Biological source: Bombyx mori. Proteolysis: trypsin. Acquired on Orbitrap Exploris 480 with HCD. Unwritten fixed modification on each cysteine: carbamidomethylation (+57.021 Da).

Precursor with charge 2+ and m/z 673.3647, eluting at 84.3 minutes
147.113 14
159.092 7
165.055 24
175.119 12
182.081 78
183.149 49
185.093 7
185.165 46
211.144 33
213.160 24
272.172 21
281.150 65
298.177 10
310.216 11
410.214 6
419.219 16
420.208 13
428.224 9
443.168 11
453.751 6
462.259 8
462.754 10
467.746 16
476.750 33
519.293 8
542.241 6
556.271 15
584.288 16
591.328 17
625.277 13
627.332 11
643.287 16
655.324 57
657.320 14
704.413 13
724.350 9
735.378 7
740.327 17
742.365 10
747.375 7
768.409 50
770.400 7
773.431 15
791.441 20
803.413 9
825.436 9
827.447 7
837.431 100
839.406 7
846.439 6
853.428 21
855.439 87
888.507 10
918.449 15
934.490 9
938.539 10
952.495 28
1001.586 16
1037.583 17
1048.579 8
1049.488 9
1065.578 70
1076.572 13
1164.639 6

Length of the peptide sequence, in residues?
The peptide has 12 residues.

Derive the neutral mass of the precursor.
With 1.00728 as the proton mass, (m/z − 1.00728) × 2 = 1344.715 Da.

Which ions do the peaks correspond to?
837.431 b8-H2O; 855.439 b8; 182.081 y1; 1065.578 b10; 281.150 y2; 655.324 b6; 768.409 b7; 183.149 internal PI-CO; 185.165 a2; 211.144 internal PI; 476.750 b9^2; 952.495 b9; 213.160 b2; 791.441 b8-CH4SO; 1037.583 a10; 591.328 b6-CH4SO; 1001.586 b10-CH4SO; 467.746 b9-H2O^2; 419.219 b8-H2O^2; 584.288 b5; 704.413 b7-CH4SO; 627.332 a6; 443.168 internal SM[+15.9949]HA; 298.177 internal LSP; 428.224 b8^2; 934.490 b9-H2O; 827.447 a8; 185.093 internal SP; 1164.639 b11

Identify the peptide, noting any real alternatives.
IVSM[+15.9949]HALSPIVY - 0.90; or IVSMH[+15.9949]ALSPIVY - 0.10

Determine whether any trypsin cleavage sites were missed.
None.